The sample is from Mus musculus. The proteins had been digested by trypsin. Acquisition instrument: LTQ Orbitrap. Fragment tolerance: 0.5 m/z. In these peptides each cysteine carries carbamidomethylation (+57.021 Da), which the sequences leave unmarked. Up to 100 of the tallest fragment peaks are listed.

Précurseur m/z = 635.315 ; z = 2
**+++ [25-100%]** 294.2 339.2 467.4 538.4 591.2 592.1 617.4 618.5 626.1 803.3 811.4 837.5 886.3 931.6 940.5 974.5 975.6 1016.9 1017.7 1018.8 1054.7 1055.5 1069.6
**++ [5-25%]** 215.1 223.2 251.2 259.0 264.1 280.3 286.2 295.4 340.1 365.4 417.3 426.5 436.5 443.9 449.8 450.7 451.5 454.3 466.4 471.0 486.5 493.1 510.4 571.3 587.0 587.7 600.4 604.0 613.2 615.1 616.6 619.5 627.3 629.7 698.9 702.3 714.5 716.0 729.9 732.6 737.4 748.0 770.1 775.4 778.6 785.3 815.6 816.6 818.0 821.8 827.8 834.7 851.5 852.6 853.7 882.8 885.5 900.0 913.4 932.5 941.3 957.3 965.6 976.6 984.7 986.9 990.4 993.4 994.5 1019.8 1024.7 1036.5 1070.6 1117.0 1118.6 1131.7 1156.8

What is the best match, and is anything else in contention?
ISEECIAQWK[Label:13C(6)]
Posterior probability: 99%
Runners-up: none

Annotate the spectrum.
- 626.1: prec-H2O(2+)
- 538.4: y4
- 940.5: y7
- 811.4: y6
- 339.2: y2
- 931.6: b8
- 1069.6: y8
- 803.3: b7
- 467.4: y3
- 1070.6: y8 iso1
- 941.3: y7 iso1
- 1156.8: y9
- 471.0: y7(2+)
- 932.5: b8 iso1

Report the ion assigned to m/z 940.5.
Ion: y7. m/z: 940.5. Corresponds to the last 7 residues (ECIAQWK), charge 1+.

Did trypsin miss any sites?
It has none.

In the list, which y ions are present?
y2, y3, y4, y6, y7, y8 and y9.

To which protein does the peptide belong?
Tyrosine--tRNA ligase, cytoplasmic (Yars1, Q91WQ3), residues 497 to 506.